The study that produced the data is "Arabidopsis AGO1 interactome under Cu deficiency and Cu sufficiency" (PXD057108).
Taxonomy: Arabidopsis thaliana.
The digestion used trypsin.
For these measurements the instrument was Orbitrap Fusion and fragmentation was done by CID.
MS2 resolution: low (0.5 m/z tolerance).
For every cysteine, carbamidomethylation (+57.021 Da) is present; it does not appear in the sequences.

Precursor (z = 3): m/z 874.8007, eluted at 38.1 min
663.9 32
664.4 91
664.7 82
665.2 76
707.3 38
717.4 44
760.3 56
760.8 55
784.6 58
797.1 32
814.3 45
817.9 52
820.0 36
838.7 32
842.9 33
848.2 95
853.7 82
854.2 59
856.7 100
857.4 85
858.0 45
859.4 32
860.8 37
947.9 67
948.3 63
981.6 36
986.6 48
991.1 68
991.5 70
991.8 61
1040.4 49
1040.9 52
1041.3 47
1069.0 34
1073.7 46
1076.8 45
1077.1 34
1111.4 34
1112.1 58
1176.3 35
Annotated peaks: 986.6 (y_9); 1073.7 (y_10 +S); 991.1 (y_18^2); 1040.9 (y_19^2 +V); 1176.3 (y_22^2 +EAA); 948.3 (b_19^2)
Rank 1: ASIEAAVSPQKQPELSGNSQLPSRK
Confidence in the match: good, 90%
Modified residues: none
Elemental formula: C111H188N34O39
Calculated mass: 2621.3773 Da
Bond coverage: 6 of 24
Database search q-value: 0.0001
Neutral mass: 2621.380 Da